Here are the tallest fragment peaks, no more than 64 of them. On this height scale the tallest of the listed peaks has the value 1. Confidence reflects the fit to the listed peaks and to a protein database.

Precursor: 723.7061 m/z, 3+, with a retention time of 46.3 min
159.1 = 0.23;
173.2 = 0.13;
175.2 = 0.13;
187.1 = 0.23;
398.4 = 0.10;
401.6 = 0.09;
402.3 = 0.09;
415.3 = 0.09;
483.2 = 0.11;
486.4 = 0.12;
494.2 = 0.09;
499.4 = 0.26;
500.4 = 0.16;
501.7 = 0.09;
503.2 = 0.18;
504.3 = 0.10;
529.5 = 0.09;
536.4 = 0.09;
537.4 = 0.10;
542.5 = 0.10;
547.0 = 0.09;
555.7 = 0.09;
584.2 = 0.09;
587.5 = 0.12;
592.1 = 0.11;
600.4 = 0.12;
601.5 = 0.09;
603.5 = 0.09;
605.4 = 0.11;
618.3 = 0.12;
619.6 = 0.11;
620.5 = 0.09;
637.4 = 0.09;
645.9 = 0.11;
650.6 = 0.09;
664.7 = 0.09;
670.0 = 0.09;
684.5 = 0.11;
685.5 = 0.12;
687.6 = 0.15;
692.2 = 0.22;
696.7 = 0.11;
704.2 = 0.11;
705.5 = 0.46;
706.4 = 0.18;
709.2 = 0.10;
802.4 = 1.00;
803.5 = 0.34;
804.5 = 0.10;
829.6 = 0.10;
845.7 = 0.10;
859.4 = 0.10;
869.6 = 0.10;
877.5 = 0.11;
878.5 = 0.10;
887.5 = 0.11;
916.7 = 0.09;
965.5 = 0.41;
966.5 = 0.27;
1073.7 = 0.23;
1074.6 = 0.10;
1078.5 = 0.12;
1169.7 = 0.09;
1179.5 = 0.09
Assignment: SVTSKVTSSITIYPSDSSGPR (99%)
Chemical formula: C92H153N25O35; Calculated mass: 2168.0961 Da; Precursor mass error: +0.2 ppm; Share of listed intensity explained: 47%; Bonds covered: 7 of 20; Source protein: Leucine zipper protein 1 (Luzp1, Q8R4U7); Protein positions: 788-808; Observed mass: 2168.096 Da; Residues whose order the peaks leave open: S1-V2, T3-T11, D16-P20
Peak assignments: y1 175.2; y6 618.3; y7 705.5; y8 802.4; y9 965.5; y9²⁺ 483.2; y10 1078.5; b2 187.1; b13²⁺ 684.5; b11-H2O 1073.7; b11-H2O²⁺ 537.4; a2 159.1; y5 or b5 503.2; b9 or b17²⁺ 877.5; y7 iso1 706.4; y8 iso1 803.5; y9 iso1 966.5; b11-H2O iso1 1074.6

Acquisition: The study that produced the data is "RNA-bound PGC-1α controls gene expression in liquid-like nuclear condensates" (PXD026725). The sample analysed here came from Mus musculus. The study asks how the C-terminal domain of the transcriptional coactivator PGC-1α binds RNA and assembles protein complexes in muscle cells. Recombinant His-tagged PGC-1α CTD was used to pull down interacting proteins from C2C12 myotube nuclear extracts, with or without RNase treatment, against no-bait controls; TMT proteomics was also performed. Cleavage enzyme: trypsin. Fragment tolerance: 0.5 m/z.